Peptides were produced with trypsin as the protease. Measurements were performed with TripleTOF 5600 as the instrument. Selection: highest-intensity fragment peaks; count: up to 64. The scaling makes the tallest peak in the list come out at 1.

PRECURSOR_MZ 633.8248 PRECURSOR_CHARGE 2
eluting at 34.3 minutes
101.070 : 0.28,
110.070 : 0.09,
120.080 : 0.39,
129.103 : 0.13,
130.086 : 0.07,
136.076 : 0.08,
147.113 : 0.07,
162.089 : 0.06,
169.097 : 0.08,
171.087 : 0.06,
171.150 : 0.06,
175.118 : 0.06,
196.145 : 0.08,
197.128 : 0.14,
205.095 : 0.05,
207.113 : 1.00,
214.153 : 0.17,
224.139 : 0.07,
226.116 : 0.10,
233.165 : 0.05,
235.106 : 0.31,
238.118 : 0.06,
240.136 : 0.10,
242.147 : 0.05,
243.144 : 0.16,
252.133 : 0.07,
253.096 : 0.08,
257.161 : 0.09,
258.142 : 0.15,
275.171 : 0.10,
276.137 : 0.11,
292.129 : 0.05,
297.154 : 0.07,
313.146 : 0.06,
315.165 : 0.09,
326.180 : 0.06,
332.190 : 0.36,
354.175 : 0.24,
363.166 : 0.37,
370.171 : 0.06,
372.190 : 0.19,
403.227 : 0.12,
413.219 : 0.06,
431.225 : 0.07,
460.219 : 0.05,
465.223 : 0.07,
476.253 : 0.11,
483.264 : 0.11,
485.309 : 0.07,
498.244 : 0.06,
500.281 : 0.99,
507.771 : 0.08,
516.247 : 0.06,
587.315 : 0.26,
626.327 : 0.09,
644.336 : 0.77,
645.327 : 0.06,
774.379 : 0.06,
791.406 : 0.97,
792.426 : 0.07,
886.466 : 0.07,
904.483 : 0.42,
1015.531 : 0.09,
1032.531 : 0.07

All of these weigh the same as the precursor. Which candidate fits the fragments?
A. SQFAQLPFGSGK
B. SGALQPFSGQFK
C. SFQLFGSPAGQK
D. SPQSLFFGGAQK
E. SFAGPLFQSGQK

Result: C, SFQLFGSPAGQK. How many b and y ions match? 3 for A, 1 for B, 13 for C, 4 for D and 8 for E.

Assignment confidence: 99%
Ion assignments: a2 207.113; y5 500.281; y8 791.406; y7 644.336; y9 904.483; immonium F 120.080; b3 363.166; y3 332.190; b2 235.106; immonium Q 101.070; y6 587.315; int. PAGQ 354.175; y2-NH3 258.142; y1-H2O 129.103; y4 403.227; b4 476.253; y5-NH3 483.264; int. PAG 226.116; y2 275.171; y3-NH3 315.165; y10-NH3 1015.531; y7-H2O 626.327; y2-H2O 257.161; int. PA 169.097; y10-H2O(2+) 507.771; y9-H2O 886.466; y10 1032.531; y1-NH3 130.086; y1 147.113; y8-NH3 774.379; int. FG 205.095; int. FGS 292.129